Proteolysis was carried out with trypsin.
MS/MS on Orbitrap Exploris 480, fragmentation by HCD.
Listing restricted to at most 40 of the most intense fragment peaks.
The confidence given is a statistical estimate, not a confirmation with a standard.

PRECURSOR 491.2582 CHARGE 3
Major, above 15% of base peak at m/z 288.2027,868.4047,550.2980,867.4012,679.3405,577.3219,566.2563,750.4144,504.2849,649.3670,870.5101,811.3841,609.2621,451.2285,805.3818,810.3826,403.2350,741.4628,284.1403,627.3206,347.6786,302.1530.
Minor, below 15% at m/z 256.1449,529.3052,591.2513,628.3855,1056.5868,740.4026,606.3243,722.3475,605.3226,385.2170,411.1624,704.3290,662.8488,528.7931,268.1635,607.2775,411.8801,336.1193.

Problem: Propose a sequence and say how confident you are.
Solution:
* FGNPWEIVRPEK [probable]
* TPHGDTITVFDLR [unlikely]
More than one sequence is compatible with the scan.

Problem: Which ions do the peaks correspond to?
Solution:
b9^2 550.2980
y9^2 577.3219
y7 870.5101
y6 741.4628
y4 529.3052
y5 628.3855
y8 1056.5868
y9^3 385.2170
y11^2 662.8488
y8^2 528.7931
Looks chimeric with: LGMLDFER/2 at m/z 490.75, with b3 302.1530, y3 451.2285, y4 566.2563, y5 679.3405, y6 810.3826, y7 867.4012